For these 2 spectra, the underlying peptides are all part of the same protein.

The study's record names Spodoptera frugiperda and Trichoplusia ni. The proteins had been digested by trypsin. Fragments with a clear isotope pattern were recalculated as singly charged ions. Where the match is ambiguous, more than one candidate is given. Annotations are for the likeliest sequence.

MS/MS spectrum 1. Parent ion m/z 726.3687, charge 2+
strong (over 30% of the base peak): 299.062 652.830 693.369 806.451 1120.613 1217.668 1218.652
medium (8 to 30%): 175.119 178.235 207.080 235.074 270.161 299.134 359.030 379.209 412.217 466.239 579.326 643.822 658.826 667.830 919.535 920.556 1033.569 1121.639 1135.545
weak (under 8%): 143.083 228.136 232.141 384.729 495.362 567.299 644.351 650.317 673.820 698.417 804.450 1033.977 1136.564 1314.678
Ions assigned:
y1	175.119
y2	232.141
y3	379.209
y4	466.239
y5	579.326
y6	693.369
y7	806.451
y8	919.535
y9	1033.569
y10	1120.613
y11	1217.668
b2	235.074
a2	207.080
int. NL	228.136
int. PSN	299.134
int. PSNL	412.217
Proposed sequence: M[+15.9949]SPSNLLNLSFGR [confident]

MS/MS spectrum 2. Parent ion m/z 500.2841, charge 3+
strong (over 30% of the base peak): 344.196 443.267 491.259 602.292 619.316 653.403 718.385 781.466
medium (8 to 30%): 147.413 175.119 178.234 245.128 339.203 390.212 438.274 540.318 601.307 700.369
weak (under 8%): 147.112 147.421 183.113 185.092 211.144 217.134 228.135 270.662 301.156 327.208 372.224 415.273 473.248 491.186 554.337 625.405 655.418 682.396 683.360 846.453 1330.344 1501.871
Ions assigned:
y1	175.119
y3	390.212
y4	491.259
y5	619.316
y6	718.385
y7	846.453
b3	344.196
b4	443.267
b5	540.318
b6	653.403
b7	781.466
y4-H2O	473.248
y5-H2O	601.307
y5-NH3	602.292
y5-H2O 2+	301.156
y6-H2O	700.369
a4	415.273
a6	625.405
int. PL	211.144
int. PF-CO	217.134
int. QV	228.135
int. PF	245.128
int. PLQ	339.203
int. VPLQ	438.274
int. PFVPL	554.337
int. PFVPLQ	682.396
Proposed sequence: VPFVPLQVQTSQR [fairly confident] / PVFVPLQVQTSQR [doubtful]
The peaks leave doubt about the order of one residue pair.

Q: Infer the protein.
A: 5'-3' exoribonuclease 1 (LOC113502334, A0A7E5WHN5, Trichoplusia ni).